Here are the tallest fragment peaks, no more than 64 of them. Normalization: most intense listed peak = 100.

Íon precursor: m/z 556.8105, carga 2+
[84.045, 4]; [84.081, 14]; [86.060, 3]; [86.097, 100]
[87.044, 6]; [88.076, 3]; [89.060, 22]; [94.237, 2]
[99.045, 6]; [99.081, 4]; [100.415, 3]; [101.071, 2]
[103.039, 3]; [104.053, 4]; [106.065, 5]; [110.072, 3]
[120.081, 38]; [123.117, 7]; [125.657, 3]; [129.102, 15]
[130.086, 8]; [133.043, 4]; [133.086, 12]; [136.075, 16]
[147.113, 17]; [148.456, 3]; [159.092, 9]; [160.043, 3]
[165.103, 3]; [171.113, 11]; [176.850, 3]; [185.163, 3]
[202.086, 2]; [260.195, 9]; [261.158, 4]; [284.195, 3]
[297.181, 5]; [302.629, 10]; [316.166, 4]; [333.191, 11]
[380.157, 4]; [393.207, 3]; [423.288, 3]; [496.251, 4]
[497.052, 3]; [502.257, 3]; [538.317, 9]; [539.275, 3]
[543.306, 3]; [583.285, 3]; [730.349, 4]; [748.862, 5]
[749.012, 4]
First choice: IGLVFSYWK [0.99]
PTMs: none
Mass error: -0.2 ppm
Bond coverage: 7 of 8
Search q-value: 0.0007
Protein match: FACT complex subunit (PF3D7_0517400, Q8I3T4)
Protein positions: 14-22
Protein's organism: Plasmodium falciparum
Measured neutral mass: 1111.606 Da
Residues the ladder does not order: I1-G2
What each peak is:
  86.097 immonium L/I
  120.081 immonium F
  147.113 y1+
  136.075 immonium Y
  129.102 y1-H2O+
  84.081 immonium K-NH3
  171.113 b2+
  333.191 y2+
  159.092 immonium W
  130.086 y1-NH3+
  316.166 y2-NH3+
  496.251 y3+
  730.349 y5+
  284.195 b3+
  583.285 y4+

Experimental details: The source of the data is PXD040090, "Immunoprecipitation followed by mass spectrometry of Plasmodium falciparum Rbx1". The sample was sourced from Plasmodium falciparum 3D7. Digested with trypsin. Instrument: Q Exactive HF, HCD.